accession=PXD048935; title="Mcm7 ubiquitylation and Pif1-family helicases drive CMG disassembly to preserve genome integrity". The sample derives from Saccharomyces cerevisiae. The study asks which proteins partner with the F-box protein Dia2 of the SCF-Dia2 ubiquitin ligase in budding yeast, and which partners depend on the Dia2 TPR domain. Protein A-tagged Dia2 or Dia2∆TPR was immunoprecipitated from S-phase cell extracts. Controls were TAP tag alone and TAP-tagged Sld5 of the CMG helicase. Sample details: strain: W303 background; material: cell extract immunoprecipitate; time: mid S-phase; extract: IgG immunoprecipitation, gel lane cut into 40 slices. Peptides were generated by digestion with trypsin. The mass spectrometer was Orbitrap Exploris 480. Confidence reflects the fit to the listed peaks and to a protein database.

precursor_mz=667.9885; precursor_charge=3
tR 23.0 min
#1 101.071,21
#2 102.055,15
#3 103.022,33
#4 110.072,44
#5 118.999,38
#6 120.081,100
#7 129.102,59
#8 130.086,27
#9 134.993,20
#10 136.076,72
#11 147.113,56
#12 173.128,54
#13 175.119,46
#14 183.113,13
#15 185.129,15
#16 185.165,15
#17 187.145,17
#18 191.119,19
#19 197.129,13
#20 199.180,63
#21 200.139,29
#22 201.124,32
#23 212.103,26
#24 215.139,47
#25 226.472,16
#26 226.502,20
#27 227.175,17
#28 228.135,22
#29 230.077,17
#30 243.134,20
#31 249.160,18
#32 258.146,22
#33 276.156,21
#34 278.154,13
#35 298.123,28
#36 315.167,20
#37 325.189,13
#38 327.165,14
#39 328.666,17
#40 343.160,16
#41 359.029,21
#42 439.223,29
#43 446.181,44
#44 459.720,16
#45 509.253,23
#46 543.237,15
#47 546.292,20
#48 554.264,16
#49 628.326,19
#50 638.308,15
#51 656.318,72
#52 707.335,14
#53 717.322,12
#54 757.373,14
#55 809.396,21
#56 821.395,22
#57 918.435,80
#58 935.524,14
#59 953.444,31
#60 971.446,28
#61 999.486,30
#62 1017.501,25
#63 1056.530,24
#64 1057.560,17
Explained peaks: 147.113 = y1 | 278.154 = y2 | 707.335 = y6 | 918.435 = y8 | 459.720 = y8(2+) | 446.181 = b3 | 543.237 = b4 | 656.318 = b5 | 328.666 = b5(2+) | 971.446 = b8 | 129.102 = y1-18 | 130.086 = y1-17 | 638.308 = b5-18 | 953.444 = b8-18 | 628.326 = a5 | 315.167 = int. INS | 325.189 = int. LPN | 102.055 = Imm-E
Top candidate: REC(+57.02)PLPMSLPNINSDMK
Probability: 0.99
Chemical formula: C83H140N24O27S3; Calculated mass: 2000.9482 Da; Intensity explained: 31%; Bond coverage: 8 of 16; Protein match: DNA polymerase alpha-binding protein (CTF4, Q01454); Protein's organism: Saccharomyces cerevisiae; Order not fixed by the main ion series: R1-C3, P6-S8, P10-N11, I12-D15